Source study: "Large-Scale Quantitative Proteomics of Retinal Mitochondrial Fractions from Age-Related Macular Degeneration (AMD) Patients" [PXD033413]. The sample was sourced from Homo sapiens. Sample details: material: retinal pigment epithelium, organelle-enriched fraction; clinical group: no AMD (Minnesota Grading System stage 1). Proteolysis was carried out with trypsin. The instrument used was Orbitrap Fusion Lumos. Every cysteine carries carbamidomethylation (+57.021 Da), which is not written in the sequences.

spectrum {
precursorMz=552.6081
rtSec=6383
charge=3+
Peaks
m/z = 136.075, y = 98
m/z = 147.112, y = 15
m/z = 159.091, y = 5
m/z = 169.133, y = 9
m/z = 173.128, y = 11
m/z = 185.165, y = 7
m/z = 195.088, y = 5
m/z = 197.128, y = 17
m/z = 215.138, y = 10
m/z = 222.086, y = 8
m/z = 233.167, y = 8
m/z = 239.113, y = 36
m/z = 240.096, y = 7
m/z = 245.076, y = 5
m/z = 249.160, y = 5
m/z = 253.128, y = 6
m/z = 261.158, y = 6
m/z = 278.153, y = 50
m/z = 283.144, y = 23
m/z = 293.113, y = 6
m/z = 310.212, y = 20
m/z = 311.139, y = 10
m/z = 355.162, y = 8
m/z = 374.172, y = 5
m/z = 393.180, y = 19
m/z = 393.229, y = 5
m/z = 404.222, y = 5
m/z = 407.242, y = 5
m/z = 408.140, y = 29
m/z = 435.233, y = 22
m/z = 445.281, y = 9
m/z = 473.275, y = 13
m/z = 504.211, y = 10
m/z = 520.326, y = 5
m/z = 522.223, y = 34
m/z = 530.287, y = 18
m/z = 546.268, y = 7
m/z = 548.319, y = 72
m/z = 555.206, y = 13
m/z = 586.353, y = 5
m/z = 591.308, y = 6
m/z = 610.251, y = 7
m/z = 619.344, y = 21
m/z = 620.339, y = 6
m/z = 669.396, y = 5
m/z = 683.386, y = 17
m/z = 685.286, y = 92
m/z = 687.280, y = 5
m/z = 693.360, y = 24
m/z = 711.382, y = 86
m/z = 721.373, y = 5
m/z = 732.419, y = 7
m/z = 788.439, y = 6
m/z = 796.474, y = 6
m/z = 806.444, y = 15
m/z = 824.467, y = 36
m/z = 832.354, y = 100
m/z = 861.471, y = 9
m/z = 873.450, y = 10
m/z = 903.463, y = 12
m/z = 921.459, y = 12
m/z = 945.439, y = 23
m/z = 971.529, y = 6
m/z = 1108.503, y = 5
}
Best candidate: THPVLYLFYEDMK 99%
Matched intensity: 76%
Observed mass: 1654.802 Da
Residues whose order the peaks leave open: T1-H2, P3-V4
Peaks accounted for: 136.075: Y immonium | 147.112: y1+ | 169.133: int. PV-CO | 197.128: int. PV | 239.113: b2+ | 245.076: int. ED | 261.158: int. LF | 278.153: y2+ | 283.144: int. FY-CO | 293.113: int. YE | 310.212: int. PVL | 311.139: int. FY | 393.180: y3+ | 407.242: a4+ | 408.140: int. YED | 435.233: b4+ | 473.275: int. PVLY | 504.211: y4-H2O+ | 520.326: a5+ | 522.223: y4+ | 548.319: b5+ | 555.206: int. FYED | 683.386: a6+ | 685.286: y5+ | 711.382: b6+ | 796.474: a7+ | 824.467: b7+ | 832.354: y6+ | 945.439: y7+ | 971.529: b8+ | 1108.503: y8+